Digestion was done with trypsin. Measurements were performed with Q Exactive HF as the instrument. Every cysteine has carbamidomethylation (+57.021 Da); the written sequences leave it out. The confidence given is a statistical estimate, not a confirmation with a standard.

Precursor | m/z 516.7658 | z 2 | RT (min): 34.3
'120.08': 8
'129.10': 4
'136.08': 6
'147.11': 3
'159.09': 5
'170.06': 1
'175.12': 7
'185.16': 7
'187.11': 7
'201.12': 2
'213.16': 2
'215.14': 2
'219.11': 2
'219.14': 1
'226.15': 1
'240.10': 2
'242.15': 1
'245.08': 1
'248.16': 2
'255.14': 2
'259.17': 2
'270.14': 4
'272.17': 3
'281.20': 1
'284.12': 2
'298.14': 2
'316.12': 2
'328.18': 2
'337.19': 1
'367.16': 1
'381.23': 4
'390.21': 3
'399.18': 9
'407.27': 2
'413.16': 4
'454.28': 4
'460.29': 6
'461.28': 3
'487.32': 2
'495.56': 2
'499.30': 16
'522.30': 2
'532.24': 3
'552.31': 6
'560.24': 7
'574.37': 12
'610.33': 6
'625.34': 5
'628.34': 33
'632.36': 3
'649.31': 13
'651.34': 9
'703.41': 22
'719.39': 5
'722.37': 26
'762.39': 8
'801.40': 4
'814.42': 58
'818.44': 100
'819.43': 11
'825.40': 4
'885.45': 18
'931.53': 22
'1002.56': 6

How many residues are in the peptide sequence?
The peptide has 8 residues.

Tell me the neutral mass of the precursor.
From (m/z − 1.00728) × 2 we get 1031.517 Da.

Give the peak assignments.
mz,ion
175.12,y1
272.17,y2
499.30,y4
628.34,y5
814.42,y6
885.45,y7
219.11,b2
255.14,y2-NH3
610.33,y5-H2O
120.08,immonium F
159.09,immonium W

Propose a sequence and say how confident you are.
FAWEVQPR
Assignment confidence: confident

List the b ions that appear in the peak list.
b2.

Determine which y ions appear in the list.
y1, y2, y4, y5, y6 and y7.

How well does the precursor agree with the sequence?
The theoretical value, m/z 516.7667, yields a relative error of -1.8 ppm.

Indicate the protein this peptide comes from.
Mitochondrial pyruvate carrier (CHLRE_02g113100v5, A8I311), residues 62 to 69.